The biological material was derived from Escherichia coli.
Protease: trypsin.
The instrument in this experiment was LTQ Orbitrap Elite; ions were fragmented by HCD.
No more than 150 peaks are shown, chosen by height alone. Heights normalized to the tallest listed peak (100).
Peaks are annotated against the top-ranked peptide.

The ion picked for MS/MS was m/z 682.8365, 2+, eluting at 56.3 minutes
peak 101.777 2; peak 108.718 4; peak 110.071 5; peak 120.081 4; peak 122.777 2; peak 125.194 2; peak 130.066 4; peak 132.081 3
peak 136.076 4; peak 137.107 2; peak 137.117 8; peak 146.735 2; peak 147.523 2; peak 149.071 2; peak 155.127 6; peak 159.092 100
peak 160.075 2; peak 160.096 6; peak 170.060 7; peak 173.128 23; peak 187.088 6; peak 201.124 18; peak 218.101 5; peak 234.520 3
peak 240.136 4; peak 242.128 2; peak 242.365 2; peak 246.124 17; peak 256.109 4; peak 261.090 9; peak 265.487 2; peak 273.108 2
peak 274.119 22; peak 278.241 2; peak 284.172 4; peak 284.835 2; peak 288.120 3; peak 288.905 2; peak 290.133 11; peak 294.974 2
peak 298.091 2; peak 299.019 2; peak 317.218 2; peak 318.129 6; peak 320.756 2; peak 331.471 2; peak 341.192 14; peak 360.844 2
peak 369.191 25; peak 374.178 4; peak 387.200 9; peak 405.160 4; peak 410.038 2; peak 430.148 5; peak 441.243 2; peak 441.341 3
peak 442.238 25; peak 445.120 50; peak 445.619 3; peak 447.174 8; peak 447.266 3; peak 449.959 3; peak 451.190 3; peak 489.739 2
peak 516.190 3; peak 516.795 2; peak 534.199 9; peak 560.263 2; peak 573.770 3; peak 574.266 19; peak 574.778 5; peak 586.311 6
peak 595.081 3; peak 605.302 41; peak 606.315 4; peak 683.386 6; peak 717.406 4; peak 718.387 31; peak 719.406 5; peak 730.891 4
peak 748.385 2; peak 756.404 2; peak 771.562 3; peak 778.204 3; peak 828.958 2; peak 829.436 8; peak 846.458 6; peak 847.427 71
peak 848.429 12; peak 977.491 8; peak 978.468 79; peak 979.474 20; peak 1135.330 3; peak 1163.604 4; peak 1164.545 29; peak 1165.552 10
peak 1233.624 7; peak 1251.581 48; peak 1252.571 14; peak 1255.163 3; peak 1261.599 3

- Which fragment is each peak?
    136.076 imm(Y)
  137.117 y1-H2O
  155.127 y1
  159.092 imm(W)
  160.096 imm(W) 13C
  173.128 a2
  201.124 b2
  246.124 internal-SW-CO
  256.109 internal-SW-H2O
  261.090 internal-ME
  274.119 internal-SW
  284.172 y2
  288.120 internal-TGE
  290.133 internal-WM-CO
  318.129 internal-WM
  341.192 y3
  369.191 b3-H2O
  387.200 b3
  405.160 internal-SWM
  442.238 y4
  489.739 y8^2
  534.199 internal-SWME
  573.770 y9-H2O^2
  574.266 y9-NH3^2
  605.302 y5
  718.387 y6
  847.427 y7
  848.429 y7 13C
  978.468 y8
  979.474 y8 13C
  1164.545 y9
  1165.552 y9 13C
  1251.581 y10

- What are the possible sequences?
  #1 ISWMEIYTGEK(+8) (confidence 99%)

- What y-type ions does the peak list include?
  y1, y2, y3, y4, y5, y6, y7, y8, y9 and y10.

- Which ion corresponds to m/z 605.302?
  For m/z 605.302, the assignment is y5: the last 5 residues (YTGEK), charge 1+.

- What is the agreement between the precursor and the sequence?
  That is an error of +0.8 ppm, since the calculated m/z is 682.8359.

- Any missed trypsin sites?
  Count: 0.